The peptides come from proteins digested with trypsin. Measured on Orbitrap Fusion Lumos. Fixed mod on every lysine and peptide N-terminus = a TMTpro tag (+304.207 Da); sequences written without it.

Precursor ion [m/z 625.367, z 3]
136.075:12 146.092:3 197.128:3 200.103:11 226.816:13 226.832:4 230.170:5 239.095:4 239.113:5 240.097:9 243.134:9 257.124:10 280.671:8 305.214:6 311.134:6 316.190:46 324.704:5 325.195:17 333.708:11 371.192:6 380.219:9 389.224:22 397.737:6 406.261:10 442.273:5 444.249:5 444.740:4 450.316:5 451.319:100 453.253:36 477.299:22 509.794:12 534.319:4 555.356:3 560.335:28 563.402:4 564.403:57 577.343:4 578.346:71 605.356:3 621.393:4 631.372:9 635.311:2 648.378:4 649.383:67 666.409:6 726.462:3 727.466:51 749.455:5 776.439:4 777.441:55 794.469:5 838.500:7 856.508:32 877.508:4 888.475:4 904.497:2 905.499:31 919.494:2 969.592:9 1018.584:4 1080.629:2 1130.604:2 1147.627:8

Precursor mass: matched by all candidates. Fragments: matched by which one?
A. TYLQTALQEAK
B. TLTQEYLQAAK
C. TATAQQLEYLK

C, that is, TATAQQLEYLK.

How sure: 99%
Interpreted peaks:
  451.319 y1
  578.346 b3
  649.383 b4
  564.403 y2
  777.441 b5
  727.466 y3
  856.508 y4
  905.499 b6
  560.335 b3-H2O
  477.299 b2
  136.075 imm. Y
  200.103 internal AQ
  257.124 internal QQ
  406.261 b1
  631.372 b4-H2O
  969.592 y5
  243.134 internal LE
  1147.627 b8
  838.500 y4-H2O
  305.214 intact tag
  371.192 internal QLE
  1018.584 b7
  877.508 a6
  888.475 b6-NH3
  1080.629 y6-NH3
  1130.604 b8-NH3